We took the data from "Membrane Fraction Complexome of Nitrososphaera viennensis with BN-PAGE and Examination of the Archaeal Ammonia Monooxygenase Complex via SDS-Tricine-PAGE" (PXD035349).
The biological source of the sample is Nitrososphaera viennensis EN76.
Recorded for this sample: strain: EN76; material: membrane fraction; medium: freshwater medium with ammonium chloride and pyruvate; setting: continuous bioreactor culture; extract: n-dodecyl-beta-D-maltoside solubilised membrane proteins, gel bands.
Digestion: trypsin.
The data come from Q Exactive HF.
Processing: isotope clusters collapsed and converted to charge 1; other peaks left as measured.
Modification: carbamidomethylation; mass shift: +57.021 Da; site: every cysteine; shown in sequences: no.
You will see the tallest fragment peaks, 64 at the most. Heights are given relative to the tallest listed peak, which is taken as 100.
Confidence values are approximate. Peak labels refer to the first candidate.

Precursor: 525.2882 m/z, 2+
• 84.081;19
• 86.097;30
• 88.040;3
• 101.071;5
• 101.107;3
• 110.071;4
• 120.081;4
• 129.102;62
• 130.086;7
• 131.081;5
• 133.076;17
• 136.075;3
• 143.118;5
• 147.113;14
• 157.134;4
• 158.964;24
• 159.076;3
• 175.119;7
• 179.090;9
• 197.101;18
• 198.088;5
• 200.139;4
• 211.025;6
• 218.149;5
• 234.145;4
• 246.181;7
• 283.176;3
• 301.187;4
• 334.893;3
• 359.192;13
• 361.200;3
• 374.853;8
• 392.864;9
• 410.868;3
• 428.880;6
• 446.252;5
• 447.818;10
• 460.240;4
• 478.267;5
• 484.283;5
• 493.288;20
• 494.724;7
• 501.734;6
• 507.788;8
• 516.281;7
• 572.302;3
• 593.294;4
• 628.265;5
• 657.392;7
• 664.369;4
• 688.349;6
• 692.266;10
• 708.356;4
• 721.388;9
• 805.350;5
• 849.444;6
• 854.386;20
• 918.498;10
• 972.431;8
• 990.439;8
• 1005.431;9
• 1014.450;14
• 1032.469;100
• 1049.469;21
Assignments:
84.081,Imm-K-NH3
86.097,Imm-L/I
88.040,Imm-D
101.107,Imm-K
129.102,y1-H2O
130.086,y1-NH3
131.081,a2
147.113,y1
159.076,b2
198.088,b3-H2O
200.139,y2-H2O
218.149,y2
301.187,y3-CH4SO
361.200,y6^2+
446.252,y8^2+
478.267,y4
493.288,precursor-CH4SO^2+
516.281,precursor-H2O^2+
572.302,b6
593.294,y5
657.392,y6-CH4SO
721.388,y6
Candidates, best first:
1. GTGIKDLM[Oxidation]AK [secure, 99%]
Modified residues: oxidation on M8; Elemental formula: C44H80N12O15S; Precursor error: +3.0 ppm; Intensity explained: 35%; Cleavages seen: 6 of 9; From protein: Small ribosomal subunit protein uS3 (rps3p, A0A060HGH8); Organism: Nitrososphaera viennensis; Precursor neutral mass: 1048.562 Da